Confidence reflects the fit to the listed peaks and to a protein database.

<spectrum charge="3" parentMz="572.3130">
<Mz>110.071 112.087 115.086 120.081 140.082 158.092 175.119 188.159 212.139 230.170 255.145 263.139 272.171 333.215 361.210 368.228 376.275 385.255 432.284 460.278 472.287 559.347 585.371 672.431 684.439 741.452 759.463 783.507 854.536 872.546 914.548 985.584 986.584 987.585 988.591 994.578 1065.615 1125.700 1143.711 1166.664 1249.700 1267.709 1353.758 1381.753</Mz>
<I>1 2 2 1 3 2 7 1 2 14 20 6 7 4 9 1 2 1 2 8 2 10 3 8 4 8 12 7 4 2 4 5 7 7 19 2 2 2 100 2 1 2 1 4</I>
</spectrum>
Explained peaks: y2+ +PF = 263.139, b4+ = 994.578, b5+ +A = 1065.615, b6+ +T = 1166.664, b7+ +T = 1267.709, b8+ +N = 1381.753, b7-H2O+ = 1249.700, a8+ = 1353.758, F immonium = 120.081, intact tag = 230.170
Leading candidate: (tmt)-FMK(tmt)EATTNAPF (confidence 90%)
PTMs: a TMT 6/10/11-plex tag on the N-terminus and a TMT 6/10/11-plex tag on K3 | Elemental formula: C73[13C]8H125N15[15N]2O21S | Calculated monoisotopic mass: 1713.9166 Da | Precursor mass error: +0.3 ppm | Bonds covered: 6 of 10 | From protein: Leukocyte elastase inhibitor (SERPINB1, P30740) | Protein positions: 175-185 | Neutral mass: 1713.917 Da | Specificity: one end was not made by the enzyme | Order taken from the database: F1-E4, P10-F11

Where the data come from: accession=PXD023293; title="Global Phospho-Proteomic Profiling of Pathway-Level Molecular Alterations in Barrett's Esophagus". Material from Homo sapiens was analysed. Proteins were subjected to digestion with trypsin. What were the spectra measured on? Q Exactive HF-X. Fragment m/z values are singly charged equivalents where a charge could be assigned, and as recorded otherwise.